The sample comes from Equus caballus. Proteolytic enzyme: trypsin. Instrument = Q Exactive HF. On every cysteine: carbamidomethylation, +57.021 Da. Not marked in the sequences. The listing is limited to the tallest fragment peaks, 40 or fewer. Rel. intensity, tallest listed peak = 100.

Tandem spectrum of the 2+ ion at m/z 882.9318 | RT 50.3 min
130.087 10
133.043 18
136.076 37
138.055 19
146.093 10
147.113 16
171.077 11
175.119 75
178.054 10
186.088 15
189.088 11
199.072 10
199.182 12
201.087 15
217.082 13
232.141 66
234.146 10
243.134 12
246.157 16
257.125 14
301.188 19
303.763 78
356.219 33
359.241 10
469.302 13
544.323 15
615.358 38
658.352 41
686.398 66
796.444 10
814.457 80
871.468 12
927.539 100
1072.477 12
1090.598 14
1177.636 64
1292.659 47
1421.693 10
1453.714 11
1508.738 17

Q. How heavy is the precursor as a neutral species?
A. Evaluating 2 × (m/z − 1.00728) gives 1763.849 Da.

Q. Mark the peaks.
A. [(175.12, "y1 +R"), (246.16, "y2 +A"), (359.24, "y3 +L"), (544.32, "y5 +NA"), (615.36, "y6 +A"), (686.40, "y7 +A"), (814.46, "y8 +Q"), (927.54, "y9 +L"), (1090.60, "y10 +Y"), (1177.64, "y11 +S"), (1292.66, "y12 +D"), (1421.69, "y13 +E"), (1508.74, "y14 +S"), (257.13, "b3 +AGQ"), (186.09, "int. GQ"), (189.09, "int. SE-CO"), (199.07, "int. SE-H2O"), (217.08, "int. SE"), (136.08, "Y immonium")]

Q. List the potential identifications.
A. AGQSEDSYLQAANALAR - 0.99